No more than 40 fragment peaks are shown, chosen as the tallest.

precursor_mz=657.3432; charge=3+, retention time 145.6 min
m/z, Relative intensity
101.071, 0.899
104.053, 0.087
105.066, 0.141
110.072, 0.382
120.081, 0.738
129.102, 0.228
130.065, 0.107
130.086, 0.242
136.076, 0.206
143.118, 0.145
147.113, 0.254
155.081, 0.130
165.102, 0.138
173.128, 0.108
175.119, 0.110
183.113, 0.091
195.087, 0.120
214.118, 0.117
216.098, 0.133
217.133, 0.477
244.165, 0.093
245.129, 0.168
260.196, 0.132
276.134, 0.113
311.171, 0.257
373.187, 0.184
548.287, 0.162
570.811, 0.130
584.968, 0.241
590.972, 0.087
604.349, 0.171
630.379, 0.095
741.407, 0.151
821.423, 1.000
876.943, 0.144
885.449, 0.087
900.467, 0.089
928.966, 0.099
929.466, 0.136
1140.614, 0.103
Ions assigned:
* 147.11 = y1 +K
* 260.20 = y2 +I
* 604.35 = y6
* 741.41 = y7 +H
* 1140.61 = y11
* 570.81 = y11^2
* 821.42 = y15^2
* 885.45 = y16^2 +Q
* 928.97 = y17^2 +S
* 129.10 = y1-H2O
* 130.09 = y1-NH3
* 876.94 = y16-NH3^2
* 183.11 = b2-H2O
* 311.17 = b3-H2O
* 173.13 = a2
* 195.09 = HG internal
* 214.12 = GVG internal
* 216.10 = SQ internal
* 217.13 = PF-CO internal
* 245.13 = PF internal
* 276.13 = FQ internal
* 373.19 = QPF internal
* 101.07 = immonium Q
* 104.05 = immonium M
* 110.07 = immonium H
* 120.08 = immonium F
* 929.47 = y17^2 isotope
Candidate: ISQPFQEGQTIHGVGMIK [0.90]
Elemental formula: C87H140N24O26S
Calculated mass: 1969.0091 Da
Mass error: -0.7 ppm
Share of listed intensity explained: 79%
Backbone bonds with an ion: 8 of 17
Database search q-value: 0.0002
Protein match: Galectin (Bma-lec-5, A0A4E9FEB3)
Location: 50-67
Species: Brugia malayi

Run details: Source organism: Brugia malayi. Sample conditions: material: whole worms; time: adult male; treatment: PNGase F deglycosylation in 18O water; extract: total tryptic peptides (no enrichment). Digestion was done with trypsin. The experiment used Q Exactive as its mass spectrometer.